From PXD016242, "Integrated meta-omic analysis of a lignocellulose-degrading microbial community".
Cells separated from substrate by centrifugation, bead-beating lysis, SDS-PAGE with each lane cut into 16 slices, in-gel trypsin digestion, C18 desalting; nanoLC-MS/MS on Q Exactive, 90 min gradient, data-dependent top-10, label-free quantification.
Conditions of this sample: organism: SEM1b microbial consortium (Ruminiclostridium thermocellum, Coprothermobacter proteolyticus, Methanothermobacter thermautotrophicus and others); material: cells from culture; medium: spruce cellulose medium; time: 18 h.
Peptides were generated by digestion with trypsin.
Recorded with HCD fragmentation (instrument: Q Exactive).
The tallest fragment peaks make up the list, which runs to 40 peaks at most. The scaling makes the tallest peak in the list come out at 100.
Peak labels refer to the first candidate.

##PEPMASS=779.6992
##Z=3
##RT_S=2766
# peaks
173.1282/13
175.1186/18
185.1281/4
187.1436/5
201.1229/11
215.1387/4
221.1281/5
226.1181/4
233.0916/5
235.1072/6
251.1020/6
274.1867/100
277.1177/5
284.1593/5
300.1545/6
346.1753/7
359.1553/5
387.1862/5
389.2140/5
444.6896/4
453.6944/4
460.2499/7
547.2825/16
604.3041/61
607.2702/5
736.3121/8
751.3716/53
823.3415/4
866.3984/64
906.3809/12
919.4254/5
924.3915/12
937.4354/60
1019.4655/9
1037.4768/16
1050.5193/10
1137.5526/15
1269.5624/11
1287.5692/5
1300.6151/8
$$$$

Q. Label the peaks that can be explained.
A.
mz,ion
175.1186,y1
274.1867,y2
389.2140,y3
460.2499,y4
547.2825,y5
604.3041,y6
751.3716,y7
866.3984,y8
937.4354,y9
1050.5193,y10
1137.5526,y11
1300.6151,y12
359.1553,b3
607.2702,b5
736.3121,b6
823.3415,b7
924.3915,b8
1037.4768,b9
1287.5692,b11
919.4254,y9-H2O
226.1181,b2-H2O
906.3809,b8-H2O
453.6944,b8-H2O^2+
1019.4655,b9-H2O
1269.5624,b11-H2O
173.1282,internal SL-CO
185.1281,internal LA
187.1436,internal TI-CO
201.1229,internal SL
215.1387,internal TI
233.0916,internal YS-H2O
251.1020,internal YS
277.1177,internal FE
300.1545,internal LAD
387.1862,internal SLAD

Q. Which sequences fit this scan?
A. DKDTFESTIYSLADFGSADVR
Match confidence: secure

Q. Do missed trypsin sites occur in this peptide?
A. Yes, 1: after K2.

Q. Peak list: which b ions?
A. b3, b5, b6, b7, b8, b9 and b11.

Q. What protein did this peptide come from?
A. ATPase AAA-type core domain-containing protein (Cthe_2132, A3DHA8, Acetivibrio thermocellus), residues 378 to 398.